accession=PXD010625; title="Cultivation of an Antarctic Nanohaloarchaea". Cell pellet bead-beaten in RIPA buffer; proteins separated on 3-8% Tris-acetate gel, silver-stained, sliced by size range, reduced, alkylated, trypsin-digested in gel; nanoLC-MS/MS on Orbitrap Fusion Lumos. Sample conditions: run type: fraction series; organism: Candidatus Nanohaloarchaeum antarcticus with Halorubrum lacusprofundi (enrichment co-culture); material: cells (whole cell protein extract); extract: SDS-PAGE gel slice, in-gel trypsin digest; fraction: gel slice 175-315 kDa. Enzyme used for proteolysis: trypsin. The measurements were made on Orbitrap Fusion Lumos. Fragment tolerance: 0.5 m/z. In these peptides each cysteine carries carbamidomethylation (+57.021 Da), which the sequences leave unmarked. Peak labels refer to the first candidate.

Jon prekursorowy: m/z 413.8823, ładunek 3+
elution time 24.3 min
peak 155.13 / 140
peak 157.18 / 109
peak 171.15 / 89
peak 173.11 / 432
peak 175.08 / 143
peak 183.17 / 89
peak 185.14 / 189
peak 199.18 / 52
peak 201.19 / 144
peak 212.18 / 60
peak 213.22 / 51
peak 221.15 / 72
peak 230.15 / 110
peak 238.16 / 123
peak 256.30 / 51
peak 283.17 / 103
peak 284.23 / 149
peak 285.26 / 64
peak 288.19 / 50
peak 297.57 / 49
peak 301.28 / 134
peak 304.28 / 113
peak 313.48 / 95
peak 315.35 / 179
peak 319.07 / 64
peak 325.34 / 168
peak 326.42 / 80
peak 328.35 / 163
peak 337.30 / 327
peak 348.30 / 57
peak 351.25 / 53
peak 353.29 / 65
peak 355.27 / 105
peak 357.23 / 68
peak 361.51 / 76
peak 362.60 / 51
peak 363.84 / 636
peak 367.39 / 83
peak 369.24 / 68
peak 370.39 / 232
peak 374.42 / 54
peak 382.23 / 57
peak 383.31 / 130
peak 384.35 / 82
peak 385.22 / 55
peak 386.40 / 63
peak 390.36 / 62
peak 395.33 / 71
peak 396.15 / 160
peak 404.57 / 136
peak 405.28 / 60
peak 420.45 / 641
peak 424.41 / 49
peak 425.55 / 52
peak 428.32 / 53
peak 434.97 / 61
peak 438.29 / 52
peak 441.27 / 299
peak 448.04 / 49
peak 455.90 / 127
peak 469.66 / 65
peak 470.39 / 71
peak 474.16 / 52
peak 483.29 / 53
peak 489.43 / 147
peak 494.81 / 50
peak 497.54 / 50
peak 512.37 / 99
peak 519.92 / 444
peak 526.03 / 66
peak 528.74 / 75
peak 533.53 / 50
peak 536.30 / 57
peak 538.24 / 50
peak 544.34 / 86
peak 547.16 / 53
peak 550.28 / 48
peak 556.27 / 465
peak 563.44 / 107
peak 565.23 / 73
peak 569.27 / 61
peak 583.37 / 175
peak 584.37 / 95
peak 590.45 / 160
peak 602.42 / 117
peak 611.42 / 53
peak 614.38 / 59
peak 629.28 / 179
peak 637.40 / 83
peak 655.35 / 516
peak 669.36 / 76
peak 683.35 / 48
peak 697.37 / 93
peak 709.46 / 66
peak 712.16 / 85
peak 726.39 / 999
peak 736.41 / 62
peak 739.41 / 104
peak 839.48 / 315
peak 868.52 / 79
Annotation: 157.18 y1-H2O, 173.11 a2, 175.08 y1, 201.19 b2, 284.23 b6-H2O^2 or b3-H2O, 304.28 y2, 328.35 y5^2, 363.84 y6^2, 420.45 y7^2, 441.27 y3, 538.24 y4-H2O, 556.27 y4, 655.35 y5, 726.39 y6, 839.48 y7
Leading candidate: EATVIAVDHER
Est. probability: 99%
Modified residues: none | Calculated monoisotopic mass: 1238.6255 Da | Error: -0.4 ppm | Bond coverage: 8 of 10 | Observed mass: 1238.625 Da